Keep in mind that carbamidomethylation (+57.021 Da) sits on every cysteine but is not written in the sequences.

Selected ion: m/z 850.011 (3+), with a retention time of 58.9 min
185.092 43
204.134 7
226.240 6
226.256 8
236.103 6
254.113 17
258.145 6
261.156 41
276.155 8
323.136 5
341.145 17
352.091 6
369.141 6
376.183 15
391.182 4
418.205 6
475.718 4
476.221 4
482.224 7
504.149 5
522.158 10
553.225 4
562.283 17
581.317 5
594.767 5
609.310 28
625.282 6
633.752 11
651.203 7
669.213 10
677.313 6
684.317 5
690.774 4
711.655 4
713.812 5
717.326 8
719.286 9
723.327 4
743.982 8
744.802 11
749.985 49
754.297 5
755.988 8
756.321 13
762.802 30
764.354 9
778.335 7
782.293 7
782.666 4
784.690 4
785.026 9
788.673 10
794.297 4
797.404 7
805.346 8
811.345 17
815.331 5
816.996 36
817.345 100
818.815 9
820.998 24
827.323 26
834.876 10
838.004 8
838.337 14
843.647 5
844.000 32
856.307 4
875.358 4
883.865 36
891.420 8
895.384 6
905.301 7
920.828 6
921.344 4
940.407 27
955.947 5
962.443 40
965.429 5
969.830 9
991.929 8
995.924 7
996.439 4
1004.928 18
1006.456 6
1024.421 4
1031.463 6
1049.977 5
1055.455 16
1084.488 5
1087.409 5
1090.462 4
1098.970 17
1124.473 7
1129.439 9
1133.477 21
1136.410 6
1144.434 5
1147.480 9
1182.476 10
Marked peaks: 185.092 (b2), 204.134 (y2), 254.113 (b3-H3PO4), 261.156 (y3), 341.145 (b4-H3PO4), 352.091 (b3), 376.183 (y4), 522.158 (b5-H2O), 562.283 (y6), 633.752 (y12(2+)), 651.203 (b6-H2O), 669.213 (b6), 677.313 (y7), 684.317 (b7-H3PO4), 690.774 (y13(2+)), 713.812 (y15-H3PO4(2+)), 719.286 (y14(2+)), 744.802 (b14-H3PO4(2+)), 754.297 (a7), 762.802 (y15(2+)), 778.335 (y16-H3PO4(2+)), 782.293 (b7), 797.404 (b8-H3PO4), 817.345 (precursor-H3PO4(3+)), 818.815 (y16-NH3(2+)), 820.998 (y23(3+)), 827.323 (y16(2+)), 834.876 (y17-H3PO4(2+)), 844.000 (precursor-H2O(3+)), 875.358 (y17-NH3(2+)), 883.865 (y17(2+)), 891.420 (y18-H3PO4(2+)), 895.384 (b8), 940.407 (y18(2+)), 955.947 (y19-H3PO4(2+)), 962.443 (y10), 995.924 (y19-H2O(2+)), 1004.928 (y19(2+)), 1006.456 (y20-H3PO4(2+)), 1024.421 (b9), 1031.463 (y11-H3PO4), 1049.977 (y21-H3PO4(2+)), 1055.455 (y20(2+)), 1090.462 (y21-NH3(2+)), 1098.970 (y21(2+)), 1129.439 (y11), 1133.477 (y22-H3PO4(2+)), 1144.434 (b21(2+)), 1182.476 (y22(2+))
Hits:
  SPS[Phospho]STELLESGNHS[Phospho]PTSDSVDGGK (confidence 95%)
Modified residues: phosphorylation on S3 and phosphorylation on S14
Monoisotopic mass: 2547.0051 Da
Bond coverage: 19 of 23
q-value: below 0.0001
Order not fixed by the main ion series: P15-S17, S19-V20, G23-K24

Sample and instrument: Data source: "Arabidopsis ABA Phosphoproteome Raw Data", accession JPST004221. This one is from Arabidopsis thaliana. Sample details: strain: Col-0; genotype: wild type; material: root; treatment: abscisic acid (ABA); dose: 50 µM; time: 0 min; extract: phosphopeptide enrichment (HAMMOC). Proteins were subjected to digestion with trypsin. The instrument in this experiment was Q Exactive; ions were fragmented by HCD.